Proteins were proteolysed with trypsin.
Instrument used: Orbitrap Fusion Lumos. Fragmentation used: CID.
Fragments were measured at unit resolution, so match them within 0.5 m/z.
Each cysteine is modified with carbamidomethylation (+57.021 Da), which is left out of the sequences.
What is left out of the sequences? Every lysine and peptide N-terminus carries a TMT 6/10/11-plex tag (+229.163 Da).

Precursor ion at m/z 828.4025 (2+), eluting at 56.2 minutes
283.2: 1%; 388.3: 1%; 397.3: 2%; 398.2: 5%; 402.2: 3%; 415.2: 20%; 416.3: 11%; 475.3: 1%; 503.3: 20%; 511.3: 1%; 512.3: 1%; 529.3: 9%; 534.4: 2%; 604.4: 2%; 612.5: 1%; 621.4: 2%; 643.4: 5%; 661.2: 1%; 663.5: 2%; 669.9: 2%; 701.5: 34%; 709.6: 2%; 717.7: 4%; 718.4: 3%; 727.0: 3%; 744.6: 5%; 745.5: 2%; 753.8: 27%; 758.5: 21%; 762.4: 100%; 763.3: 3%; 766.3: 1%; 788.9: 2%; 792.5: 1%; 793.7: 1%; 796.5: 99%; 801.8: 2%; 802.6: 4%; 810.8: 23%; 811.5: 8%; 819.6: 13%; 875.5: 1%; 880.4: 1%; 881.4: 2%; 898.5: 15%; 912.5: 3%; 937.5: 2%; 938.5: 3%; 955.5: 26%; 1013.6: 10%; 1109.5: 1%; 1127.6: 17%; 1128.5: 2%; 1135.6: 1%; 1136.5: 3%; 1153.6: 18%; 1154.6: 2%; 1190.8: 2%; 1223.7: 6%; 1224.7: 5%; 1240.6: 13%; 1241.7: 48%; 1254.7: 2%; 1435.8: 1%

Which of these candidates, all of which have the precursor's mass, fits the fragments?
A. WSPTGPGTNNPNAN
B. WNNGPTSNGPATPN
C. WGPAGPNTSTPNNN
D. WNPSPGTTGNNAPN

Selected: A, WSPTGPGTNNPNAN.

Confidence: very high
What each peak is: 397.3 y4-H2O | 398.2 y4-NH3 | 415.2 y4 | 416.3 b1 | 503.3 b2 | 529.3 y5 | 643.4 y6 | 701.5 b4 | 758.5 b5 | 819.6 prec-H2O++ | 898.5 y9 | 912.5 b7 | 937.5 y10-H2O | 938.5 y10-NH3 | 955.5 y10 | 1013.6 b8 | 1127.6 b9 | 1128.5 b9 isotope | 1136.5 y12-NH3 | 1153.6 y12 | 1154.6 y12 isotope | 1240.6 y13 | 1241.7 b10